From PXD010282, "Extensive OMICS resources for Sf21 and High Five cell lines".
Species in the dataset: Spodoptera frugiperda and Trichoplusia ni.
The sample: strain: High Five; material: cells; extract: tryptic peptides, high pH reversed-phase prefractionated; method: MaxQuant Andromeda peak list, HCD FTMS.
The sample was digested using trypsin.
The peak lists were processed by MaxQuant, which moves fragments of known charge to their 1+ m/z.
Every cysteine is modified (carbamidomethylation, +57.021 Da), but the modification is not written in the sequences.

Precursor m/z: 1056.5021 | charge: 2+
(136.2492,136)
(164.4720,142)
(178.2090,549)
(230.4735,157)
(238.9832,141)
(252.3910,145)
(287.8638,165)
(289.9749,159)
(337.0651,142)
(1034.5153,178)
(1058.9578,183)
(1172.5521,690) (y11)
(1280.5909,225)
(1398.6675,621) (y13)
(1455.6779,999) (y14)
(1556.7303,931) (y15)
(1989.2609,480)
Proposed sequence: ADGVNVTGPEPGSQTQSSPQR (toss-up)
Measured neutral mass: 2110.990 Da